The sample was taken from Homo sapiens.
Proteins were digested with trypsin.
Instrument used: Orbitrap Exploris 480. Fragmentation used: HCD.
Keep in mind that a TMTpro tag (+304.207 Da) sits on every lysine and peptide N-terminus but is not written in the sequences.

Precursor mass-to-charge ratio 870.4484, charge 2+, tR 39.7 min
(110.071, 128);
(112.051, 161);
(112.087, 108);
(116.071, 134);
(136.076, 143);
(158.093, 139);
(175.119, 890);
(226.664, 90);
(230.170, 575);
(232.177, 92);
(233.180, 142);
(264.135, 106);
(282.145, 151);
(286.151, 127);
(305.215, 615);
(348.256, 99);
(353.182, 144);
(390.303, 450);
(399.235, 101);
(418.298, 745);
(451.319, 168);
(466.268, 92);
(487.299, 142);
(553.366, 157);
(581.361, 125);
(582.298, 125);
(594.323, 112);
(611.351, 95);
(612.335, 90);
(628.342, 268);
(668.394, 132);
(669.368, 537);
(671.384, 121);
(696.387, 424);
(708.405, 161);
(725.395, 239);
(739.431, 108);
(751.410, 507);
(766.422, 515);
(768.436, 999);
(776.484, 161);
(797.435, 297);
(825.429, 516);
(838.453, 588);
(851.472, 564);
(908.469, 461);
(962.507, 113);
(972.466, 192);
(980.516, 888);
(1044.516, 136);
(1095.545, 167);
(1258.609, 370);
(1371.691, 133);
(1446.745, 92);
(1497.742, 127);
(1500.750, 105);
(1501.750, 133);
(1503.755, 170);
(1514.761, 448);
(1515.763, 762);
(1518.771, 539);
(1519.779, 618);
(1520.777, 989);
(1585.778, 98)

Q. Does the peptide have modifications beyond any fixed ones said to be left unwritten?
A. Yes, this peptide has oxidation on M5.

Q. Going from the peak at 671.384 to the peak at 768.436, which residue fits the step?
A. The gap equals 97.052 and corresponds to proline (P), which has a residue mass of 97.053.

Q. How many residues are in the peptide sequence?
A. The peptide has 12 residues.

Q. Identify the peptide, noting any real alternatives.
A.
1. LYDEM[Oxidation]PPSALQR (confidence 99%)

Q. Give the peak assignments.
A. y1 at 175.119, y4 at 487.299, y6 at 671.384, y7 at 768.436, y9 at 1044.516, b1 at 418.298, b2 at 581.361, b3 at 696.387, b4 at 825.429, b5 at 972.466, y1-NH3 at 158.093, y2-NH3 at 286.151, y3-NH3 at 399.235, y7-NH3 at 751.410, y8-CH4SO at 851.472, y9-CH4SO at 980.516, y10-CH4SO at 1095.545, y11-CH4SO at 1258.609, b5-CH4SO at 908.469, a1 at 390.303, a2 at 553.366, a3 at 668.394, a4 at 797.435, prec-CH4SO^2+ at 838.453, int PPS-H2O at 264.135, int PPS at 282.145, int PPSA at 353.182, int PPSAL at 466.268, int PPSALQ at 594.323, Imm-R-NH3 at 112.087, Imm-Y at 136.076, intact tag at 305.215

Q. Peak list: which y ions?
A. y1, y4, y6, y7 and y9.

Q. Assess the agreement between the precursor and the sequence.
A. The calculated value is m/z 870.4515, and the resulting error is -3.6 ppm.

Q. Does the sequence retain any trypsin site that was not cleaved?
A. No.